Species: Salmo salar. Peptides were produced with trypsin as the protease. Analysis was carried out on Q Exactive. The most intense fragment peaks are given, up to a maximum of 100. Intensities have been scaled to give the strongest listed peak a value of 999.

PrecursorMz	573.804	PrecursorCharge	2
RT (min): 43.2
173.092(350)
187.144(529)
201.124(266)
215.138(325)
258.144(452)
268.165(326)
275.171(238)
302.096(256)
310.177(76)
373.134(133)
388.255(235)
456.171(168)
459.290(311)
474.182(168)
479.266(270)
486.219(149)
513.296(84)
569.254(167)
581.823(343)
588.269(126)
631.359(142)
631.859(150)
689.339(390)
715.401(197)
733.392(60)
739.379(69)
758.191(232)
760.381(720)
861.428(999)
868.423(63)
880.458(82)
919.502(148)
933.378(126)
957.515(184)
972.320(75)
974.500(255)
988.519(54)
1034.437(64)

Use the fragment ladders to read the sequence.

Precursor m/z 573.804 at 2+ works out to 1145.593 Da neutral mass.

y series (read from the C-terminus; start 19.018, water plus a proton):
y2 275.171: +256.153 = a gap (could be K + Q, in either order)
y3 388.255: +113.084 = L/I
y4 459.290: +71.035 = A
y6 689.339: +230.049 = tentatively D + D
y7 760.381: +71.042 = A
y8 861.428: +101.047 = T
y9 974.500: +113.072 = L/I
Interval from the last y ion to the full peptide (MH+): 172.10 = a gap (could be A + T, in either order)

Together the steps give (172.10 Da)LTA(230.049 Da)AL(256.153 Da), with each open stretch written as its mass. Leu and Ile weigh the same, so both are written L.

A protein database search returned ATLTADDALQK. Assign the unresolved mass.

AT weighs 172.085, for the gap of 172.10.
DD weighs 230.054, for the gap of 230.049.
QK weighs 256.154, for the gap of 256.153.
The whole peptide comes to 1145.593 Da, against 1145.593 measured.

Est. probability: 0.99
Ion assignments: 173.092 b2, 187.144 TL-CO internal, 215.138 TL internal, 258.144 y2-NH3, 268.165 b3-H2O, 275.171 y2, 302.096 ADD internal, 373.134 ADDA internal, 388.255 y3, 459.290 y4, 689.339 y6, 760.381 y7, 861.428 y8, 974.500 y9